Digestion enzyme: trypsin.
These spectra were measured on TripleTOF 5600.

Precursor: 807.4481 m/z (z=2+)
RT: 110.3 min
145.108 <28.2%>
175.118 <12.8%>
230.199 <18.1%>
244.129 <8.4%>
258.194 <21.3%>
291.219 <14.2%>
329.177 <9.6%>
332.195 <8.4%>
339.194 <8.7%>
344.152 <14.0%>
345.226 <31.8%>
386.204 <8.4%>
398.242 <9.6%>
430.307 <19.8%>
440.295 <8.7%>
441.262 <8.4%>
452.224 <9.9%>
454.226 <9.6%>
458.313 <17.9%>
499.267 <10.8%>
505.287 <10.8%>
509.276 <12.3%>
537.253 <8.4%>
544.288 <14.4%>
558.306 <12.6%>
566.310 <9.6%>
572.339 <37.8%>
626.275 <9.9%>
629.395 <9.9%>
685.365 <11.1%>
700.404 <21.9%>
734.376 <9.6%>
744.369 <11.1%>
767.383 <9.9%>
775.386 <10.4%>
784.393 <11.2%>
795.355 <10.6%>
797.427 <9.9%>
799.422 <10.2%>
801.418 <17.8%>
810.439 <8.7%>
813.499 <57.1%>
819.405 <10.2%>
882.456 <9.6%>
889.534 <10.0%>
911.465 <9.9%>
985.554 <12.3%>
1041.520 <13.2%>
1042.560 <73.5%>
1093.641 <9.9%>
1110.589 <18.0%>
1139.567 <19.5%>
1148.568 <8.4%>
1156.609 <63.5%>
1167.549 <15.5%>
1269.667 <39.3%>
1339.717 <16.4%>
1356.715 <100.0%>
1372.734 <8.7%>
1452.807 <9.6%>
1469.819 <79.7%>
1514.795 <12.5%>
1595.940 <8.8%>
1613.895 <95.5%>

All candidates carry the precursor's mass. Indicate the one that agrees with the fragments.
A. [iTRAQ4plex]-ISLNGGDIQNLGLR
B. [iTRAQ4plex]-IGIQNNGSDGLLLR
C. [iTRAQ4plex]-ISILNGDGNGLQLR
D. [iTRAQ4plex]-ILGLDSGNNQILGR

Final answer: A, [iTRAQ4plex]-ISLNGGDIQNLGLR. In terms of matched b and y ions, the counts are 12 for A, 3 for B, 8 for C and 8 for D.

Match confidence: 0.99
Ions assigned:
whole tag: 145.108
y1: 175.118
a1: 230.199
b1: 258.194
b2: 345.226
internal NLGL: 398.242
a3: 430.307
b3-H2O: 440.295
b3: 458.313
y6: 700.404
b7-NH3: 784.393
b7: 801.418
y7: 813.499
y9: 985.554
b9: 1042.560
b10-NH3: 1139.567
b10: 1156.609
b11: 1269.667
y13-NH3: 1339.717
y13: 1356.715
precursor: 1613.895